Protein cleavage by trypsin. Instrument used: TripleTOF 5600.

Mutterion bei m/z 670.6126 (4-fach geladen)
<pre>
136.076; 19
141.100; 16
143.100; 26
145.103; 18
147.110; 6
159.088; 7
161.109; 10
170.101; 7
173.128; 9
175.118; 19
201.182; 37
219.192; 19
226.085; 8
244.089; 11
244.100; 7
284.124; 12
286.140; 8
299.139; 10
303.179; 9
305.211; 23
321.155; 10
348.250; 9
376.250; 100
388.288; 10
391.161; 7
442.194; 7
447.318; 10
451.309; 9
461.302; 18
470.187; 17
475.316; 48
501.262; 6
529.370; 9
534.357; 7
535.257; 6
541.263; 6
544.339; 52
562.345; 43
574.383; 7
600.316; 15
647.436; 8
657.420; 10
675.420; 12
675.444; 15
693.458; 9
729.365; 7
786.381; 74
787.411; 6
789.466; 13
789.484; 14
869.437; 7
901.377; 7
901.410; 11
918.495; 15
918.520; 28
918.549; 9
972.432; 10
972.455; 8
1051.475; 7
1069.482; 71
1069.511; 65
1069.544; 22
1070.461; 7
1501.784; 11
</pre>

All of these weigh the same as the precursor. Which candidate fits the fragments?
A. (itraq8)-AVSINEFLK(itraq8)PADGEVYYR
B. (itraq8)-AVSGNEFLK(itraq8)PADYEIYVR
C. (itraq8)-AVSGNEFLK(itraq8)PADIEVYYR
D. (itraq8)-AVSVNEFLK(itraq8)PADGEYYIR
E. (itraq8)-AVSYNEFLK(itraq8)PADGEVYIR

The answer is A, (itraq8)-AVSINEFLK(itraq8)PADGEVYYR. b and y ions matched: 16 for A, 4 for B, 6 for C, 4 for D and 4 for E.

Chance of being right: 99%
What each peak is: {"imm. Y": 136.076, "y1": 175.118, "internal PAD": 284.124, "internal GEV": 286.140, "intact tag": 305.211, "y2-NH3": 321.155, "a1": 348.250, "b1": 376.250, "internal NEF": 391.161, "y7-H2O++": 442.194, "a2": 447.318, "internal PADGE": 470.187, "b2": 475.316, "y10+++": 501.262, "a3": 534.357, "y9++": 535.257, "b3-H2O": 544.339, "b3": 562.345, "y4": 600.316, "a4": 647.436, "b4-H2O": 657.420, "b4": 675.444, "internal FLK(itraq8)": 693.458, "y5": 729.365, "y6": 786.381, "b5": 789.484, "y7": 901.410, "b6": 918.520, "y8": 972.432, "y9-H2O": 1051.475, "y9": 1069.482, "y10": 1501.784}